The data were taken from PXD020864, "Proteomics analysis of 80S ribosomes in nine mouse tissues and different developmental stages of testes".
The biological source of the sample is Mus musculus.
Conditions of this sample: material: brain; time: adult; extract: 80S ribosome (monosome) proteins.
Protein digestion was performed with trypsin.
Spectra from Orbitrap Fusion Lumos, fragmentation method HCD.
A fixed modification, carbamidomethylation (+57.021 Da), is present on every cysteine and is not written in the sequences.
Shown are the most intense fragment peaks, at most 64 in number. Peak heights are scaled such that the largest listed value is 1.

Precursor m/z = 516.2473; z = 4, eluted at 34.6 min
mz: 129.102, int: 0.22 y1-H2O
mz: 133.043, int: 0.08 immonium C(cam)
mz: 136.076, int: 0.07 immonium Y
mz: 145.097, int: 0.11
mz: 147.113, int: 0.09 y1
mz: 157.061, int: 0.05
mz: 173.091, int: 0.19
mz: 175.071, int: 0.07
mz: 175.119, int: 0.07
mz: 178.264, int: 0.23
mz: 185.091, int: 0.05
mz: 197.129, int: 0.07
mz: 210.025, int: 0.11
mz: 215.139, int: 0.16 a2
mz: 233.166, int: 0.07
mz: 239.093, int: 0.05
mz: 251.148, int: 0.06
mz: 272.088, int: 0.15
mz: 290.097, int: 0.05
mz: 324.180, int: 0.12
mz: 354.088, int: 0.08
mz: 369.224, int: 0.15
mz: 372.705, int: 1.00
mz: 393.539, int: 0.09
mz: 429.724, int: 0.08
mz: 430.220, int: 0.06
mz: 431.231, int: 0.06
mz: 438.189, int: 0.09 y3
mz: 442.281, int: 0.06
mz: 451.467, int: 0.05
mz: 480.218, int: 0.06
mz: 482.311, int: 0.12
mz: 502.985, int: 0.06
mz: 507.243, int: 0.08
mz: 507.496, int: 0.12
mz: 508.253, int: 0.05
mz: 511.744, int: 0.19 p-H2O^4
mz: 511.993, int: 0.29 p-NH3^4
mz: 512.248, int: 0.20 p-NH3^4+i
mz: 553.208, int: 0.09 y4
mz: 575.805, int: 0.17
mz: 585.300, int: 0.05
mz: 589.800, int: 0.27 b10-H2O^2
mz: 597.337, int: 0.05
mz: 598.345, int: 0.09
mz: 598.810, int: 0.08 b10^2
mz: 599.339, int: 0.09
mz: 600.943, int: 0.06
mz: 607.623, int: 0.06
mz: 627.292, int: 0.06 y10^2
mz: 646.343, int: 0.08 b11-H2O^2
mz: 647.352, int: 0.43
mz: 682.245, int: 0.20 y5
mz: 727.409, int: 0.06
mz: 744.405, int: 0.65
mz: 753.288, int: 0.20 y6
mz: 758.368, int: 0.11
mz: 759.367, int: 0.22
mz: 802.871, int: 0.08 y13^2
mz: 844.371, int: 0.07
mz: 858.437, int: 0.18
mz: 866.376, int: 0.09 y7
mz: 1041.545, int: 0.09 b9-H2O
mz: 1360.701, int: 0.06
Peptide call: ELSKYSTHLHLAEDCMK
Estimated probability: 0.99
Elemental formula: C88H140N24O29S2
Error: -2.8 ppm
Bond coverage: 8 of 16
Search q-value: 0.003
Protein: Syntaxin-binding protein 1 (Stxbp1, O08599)
Protein positions: 340-356
Measured neutral mass: 2060.960 Da